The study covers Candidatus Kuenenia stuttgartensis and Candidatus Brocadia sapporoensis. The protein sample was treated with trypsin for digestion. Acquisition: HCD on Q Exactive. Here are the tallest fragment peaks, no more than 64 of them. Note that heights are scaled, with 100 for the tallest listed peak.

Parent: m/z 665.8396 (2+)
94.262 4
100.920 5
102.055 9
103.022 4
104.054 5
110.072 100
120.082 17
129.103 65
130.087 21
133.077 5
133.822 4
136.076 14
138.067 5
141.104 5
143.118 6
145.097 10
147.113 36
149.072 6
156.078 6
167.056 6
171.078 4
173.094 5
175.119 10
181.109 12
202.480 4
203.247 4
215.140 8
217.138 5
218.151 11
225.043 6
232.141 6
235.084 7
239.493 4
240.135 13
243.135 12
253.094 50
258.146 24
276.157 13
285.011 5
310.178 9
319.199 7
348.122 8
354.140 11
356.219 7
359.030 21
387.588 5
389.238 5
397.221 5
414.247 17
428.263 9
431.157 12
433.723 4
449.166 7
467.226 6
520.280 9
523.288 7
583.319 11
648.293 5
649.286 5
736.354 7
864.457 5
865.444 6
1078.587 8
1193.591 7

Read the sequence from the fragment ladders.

The precursor at m/z 665.8396, charge 2+, has a neutral mass of 1329.665 Da.

y ladder, read from the C-terminal end, beginning with water plus a proton (19.018):
y1 147.113: +128.095 = K
y2 276.157: +129.044 = E
y3 389.238: +113.081 = L/I
y4 520.280: +131.042 = M
y6 736.354: +216.074 = a gap, perhaps D + T, or E + S
y7 864.457: +128.103 = K
y9 1078.587: +214.130 = a gap, perhaps L/I + T
Spacing between the final y ion and MH+: 252.08 = a gap, perhaps D + H

b fragments, read from the N-terminus, starting with one proton (1.007):
b2 253.094: +252.087 = a gap, perhaps D + H
b3 354.140: +101.046 = T
b4 467.226: +113.086 = L/I

That gives {252.087}TLK{216.074}MLEK; these steps do not settle the rest. L stands for leucine or isoleucine, which have the same mass.

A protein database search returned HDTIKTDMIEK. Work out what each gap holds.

HD weighs 252.086, for the gap of 252.087.
TD weighs 216.075, for the gap of 216.074.
Calculated mass 1329.660 Da; observed 1329.665 Da.

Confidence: 99%
Ions assigned: 147.113 y1; 276.157 y2; 389.238 y3; 520.280 y4; 736.354 y6; 864.457 y7; 1078.587 y9; 1193.591 y10; 253.094 b2; 354.140 b3; 467.226 b4; 129.103 y1-H2O; 130.087 y1-NH3; 258.146 y2-H2O; 235.084 b2-H2O; 215.140 int TI; 243.135 int IE; 348.122 int TDM; 102.055 imm. E; 104.054 imm. M; 110.072 imm. H